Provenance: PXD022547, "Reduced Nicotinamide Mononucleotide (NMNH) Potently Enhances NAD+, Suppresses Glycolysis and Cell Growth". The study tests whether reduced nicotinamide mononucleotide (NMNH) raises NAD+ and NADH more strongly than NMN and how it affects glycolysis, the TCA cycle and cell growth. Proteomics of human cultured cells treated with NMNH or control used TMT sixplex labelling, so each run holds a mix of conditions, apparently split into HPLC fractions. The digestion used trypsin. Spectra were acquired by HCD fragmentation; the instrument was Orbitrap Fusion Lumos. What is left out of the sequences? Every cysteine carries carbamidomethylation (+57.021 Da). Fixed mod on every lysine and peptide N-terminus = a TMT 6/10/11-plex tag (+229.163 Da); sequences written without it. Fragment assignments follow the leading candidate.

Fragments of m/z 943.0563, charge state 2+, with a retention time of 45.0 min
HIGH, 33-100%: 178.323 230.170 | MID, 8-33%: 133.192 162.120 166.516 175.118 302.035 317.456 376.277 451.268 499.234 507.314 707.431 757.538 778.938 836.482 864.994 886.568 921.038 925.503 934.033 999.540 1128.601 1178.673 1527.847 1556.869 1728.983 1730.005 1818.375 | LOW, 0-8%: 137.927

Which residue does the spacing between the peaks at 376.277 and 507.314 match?
Peak-to-peak difference 131.037; matches methionine (M), residue mass 131.040.

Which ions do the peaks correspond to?
y1 +K = 376.277, y2 +M = 507.314, y4 +TV = 707.431, y5 +E = 836.482, y6 +Y = 999.540, y7 +E = 1128.601, y9 +AK = 1556.869, y9^2 = 778.938, b3 +VAK = 757.538, b4 +E = 886.568, b6 +YE = 1178.673, tag ion = 230.170

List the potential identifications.
VAKEYETVMK, 0.99

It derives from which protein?
Cleavage stimulation factor subunit 3 (CSTF3, Q12996), residues 219 to 228.

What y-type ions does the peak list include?
y1, y2, y4, y5, y6, y7 and y9.